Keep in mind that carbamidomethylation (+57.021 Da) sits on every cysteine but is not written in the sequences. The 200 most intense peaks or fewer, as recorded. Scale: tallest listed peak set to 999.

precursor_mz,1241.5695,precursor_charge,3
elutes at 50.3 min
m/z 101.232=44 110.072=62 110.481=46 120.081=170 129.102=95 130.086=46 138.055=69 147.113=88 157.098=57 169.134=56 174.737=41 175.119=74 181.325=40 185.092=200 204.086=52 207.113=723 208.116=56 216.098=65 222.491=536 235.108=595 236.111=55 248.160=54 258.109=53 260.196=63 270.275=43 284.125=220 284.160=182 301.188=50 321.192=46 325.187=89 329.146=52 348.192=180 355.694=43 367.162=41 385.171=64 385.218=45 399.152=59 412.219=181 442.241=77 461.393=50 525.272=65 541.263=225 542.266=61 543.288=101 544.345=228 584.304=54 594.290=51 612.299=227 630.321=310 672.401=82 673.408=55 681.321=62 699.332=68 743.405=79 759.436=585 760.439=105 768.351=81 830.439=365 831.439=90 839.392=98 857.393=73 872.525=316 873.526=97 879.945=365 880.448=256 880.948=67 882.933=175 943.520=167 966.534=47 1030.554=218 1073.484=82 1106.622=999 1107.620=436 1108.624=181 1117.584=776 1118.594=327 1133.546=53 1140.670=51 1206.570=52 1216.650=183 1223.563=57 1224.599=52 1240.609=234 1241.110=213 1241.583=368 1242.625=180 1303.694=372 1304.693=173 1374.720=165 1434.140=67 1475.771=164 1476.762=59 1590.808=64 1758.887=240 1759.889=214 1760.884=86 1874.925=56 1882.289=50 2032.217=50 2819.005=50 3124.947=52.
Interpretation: SPVQEASSATDTDTNSQEDPADTASVSSLSLSTGHTK isolated at M+1
Reliability: fairly high
Could also be: nothing close
Modifications: none; Calculated mass: 3720.6722 Da; Bonds covered: 25 of 36; Protein: Protein FAM91A1 (FAM91A1, Q658Y4); Location: 340-376; Species: Homo sapiens; Measured neutral mass: 3721.687 Da (M+1 peak)
Assigned peaks: 147.113 (y1); 248.160 (y2); 385.218 (y3); 442.241 (y4); 543.288 (y5); 630.321 (y6); 743.405 (y7); 830.439 (y8); 943.520 (y9); 1030.554 (y10); 1117.584 (y11); 1216.650 (y12); 1303.694 (y13); 1374.720 (y14); 1475.771 (y15); 1590.808 (y16); 1758.887 (y18); 879.945 (y18^2); 185.092 (b2); 284.160 (b3); 412.219 (b4); 541.263 (b5); 612.299 (b6); 699.332 (b7); 857.393 (b9); 1073.484 (b11); 129.102 (y1-H2O); 130.086 (y1-NH3); 594.290 (b6-H2O); 681.321 (b7-H2O); 768.351 (b8-H2O); 839.392 (b9-H2O); 157.098 (a2); 584.304 (a6); 216.098 (int. TN); 258.109 (int. QE); 284.125 (int. DPA); 325.187 (int. PVQ); 329.146 (int. QEA); 385.171 (int. PADT); 399.152 (int. DPAD); 110.072 (immonium H); 542.266 (b5 iso1); 831.439 (y8 iso1); 880.448 (y18^2 iso1); 880.948 (y18^2 iso2); 1118.594 (y11 iso1); 1304.693 (y13 iso1); 1476.762 (y15 iso1); 1759.889 (y18 iso1); 1760.884 (y18 iso2)

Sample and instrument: The material is from Homo sapiens. Experimental condition: material: kidney tissue; method: LC-MS/MS, Q Exactive HF. Peptides were produced with trypsin as the protease. MS2 fragmentation method: HCD.